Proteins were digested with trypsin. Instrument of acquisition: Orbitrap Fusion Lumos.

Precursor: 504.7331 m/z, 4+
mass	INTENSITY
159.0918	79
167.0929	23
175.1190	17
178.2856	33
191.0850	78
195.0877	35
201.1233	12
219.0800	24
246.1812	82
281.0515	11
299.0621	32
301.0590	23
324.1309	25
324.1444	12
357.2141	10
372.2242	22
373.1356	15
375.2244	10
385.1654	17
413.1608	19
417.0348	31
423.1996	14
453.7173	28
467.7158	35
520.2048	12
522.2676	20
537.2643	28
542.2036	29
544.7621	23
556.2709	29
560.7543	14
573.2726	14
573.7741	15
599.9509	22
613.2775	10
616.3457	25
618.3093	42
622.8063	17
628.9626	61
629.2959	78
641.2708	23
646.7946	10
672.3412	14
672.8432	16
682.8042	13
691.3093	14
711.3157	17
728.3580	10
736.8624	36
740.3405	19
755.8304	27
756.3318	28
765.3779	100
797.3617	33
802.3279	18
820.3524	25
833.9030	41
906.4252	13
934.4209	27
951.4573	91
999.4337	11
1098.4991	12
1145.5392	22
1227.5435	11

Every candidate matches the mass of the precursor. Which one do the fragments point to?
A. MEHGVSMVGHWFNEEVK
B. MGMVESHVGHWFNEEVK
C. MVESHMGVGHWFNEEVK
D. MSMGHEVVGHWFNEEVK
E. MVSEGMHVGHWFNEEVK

Best fit: D

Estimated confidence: 99%
Peaks accounted for:
159.0918,W immonium
167.0929,internal-GH-CO
191.0850,a_2
195.0877,internal-GH
219.0800,b_2
246.1812,y_2
324.1309,internal-GHE
324.1444,internal-HW
357.2141,y_3-H2O
373.1356,internal-NEE
375.2244,y_3
413.1608,internal-SMGH
423.1996,internal-GHEV
467.7158,y_7-NH3^2
520.2048,internal-FNEE
537.2643,y_13^3
544.7621,y_8^2
556.2709,y_14^3
573.2726,y_9^2
573.7741,y_9^2+i
599.9509,y_15^3
618.3093,y_5
622.8063,y_10^2
628.9626,y_16^3
629.2959,y_16^3+i
672.3412,y_11^2
672.8432,y_11^2+i
736.8624,y_12^2
765.3779,y_6
833.9030,y_14^2
951.4573,y_7
1145.5392,y_9